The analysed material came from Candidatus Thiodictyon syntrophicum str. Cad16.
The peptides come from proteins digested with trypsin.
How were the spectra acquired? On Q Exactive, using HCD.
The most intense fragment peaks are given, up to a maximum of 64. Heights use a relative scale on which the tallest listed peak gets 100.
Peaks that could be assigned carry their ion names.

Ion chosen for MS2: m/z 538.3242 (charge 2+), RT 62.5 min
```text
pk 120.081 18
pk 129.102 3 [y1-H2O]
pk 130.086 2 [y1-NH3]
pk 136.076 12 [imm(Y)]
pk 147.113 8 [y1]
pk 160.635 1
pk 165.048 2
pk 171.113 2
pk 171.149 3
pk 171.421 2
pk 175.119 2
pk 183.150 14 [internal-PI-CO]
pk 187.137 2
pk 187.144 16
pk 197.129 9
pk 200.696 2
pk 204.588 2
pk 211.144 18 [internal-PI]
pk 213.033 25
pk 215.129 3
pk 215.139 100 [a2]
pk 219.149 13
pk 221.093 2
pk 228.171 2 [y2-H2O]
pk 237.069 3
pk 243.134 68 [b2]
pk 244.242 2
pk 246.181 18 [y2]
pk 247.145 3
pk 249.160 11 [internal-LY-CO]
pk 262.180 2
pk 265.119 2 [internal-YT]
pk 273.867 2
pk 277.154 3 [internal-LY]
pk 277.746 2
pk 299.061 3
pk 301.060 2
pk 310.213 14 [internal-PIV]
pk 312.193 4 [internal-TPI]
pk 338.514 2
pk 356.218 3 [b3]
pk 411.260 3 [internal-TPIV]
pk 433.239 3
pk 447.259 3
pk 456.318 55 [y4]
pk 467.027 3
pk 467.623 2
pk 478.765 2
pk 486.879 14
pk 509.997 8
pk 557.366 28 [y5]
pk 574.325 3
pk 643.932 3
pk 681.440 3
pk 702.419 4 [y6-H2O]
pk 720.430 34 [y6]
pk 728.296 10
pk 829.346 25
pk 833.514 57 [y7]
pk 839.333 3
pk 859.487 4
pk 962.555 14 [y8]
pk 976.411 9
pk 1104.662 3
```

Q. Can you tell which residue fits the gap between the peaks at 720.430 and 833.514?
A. Observed 113.084, residue mass 113.084, matched to leucine or isoleucine (L/I).

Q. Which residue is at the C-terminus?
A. K, that is, lysine.

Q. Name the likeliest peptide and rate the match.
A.
1) LELYTPIVK [high, 99%]

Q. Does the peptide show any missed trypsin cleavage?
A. The peptide contains none.